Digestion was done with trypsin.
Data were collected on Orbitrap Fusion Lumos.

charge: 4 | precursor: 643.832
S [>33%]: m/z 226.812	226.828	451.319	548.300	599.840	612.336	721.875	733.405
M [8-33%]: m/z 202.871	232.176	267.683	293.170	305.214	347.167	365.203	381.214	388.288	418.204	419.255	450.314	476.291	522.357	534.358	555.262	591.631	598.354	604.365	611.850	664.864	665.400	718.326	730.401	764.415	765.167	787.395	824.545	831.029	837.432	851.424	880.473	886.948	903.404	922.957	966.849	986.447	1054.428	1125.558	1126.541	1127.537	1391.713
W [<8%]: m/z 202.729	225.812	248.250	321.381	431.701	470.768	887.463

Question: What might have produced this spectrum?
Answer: {"(tmtpro)-NEMSK(tmtpro)EDMQAAMM(ox)K(tmtpro)": "good"}

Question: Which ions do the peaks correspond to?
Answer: 305.21: cleaved tag, 365.20: y3^2, 419.26: b1, 451.32: y1, 534.36: y2-CH4SO, 548.30: b2, 598.35: y2, 599.84: b5^2, 665.40: y3-CH4SO, 721.88: b7^2, 764.42: int(SK(tmtpro)ED), 787.40: b8^2, 851.42: b9^2, 886.95: b10^2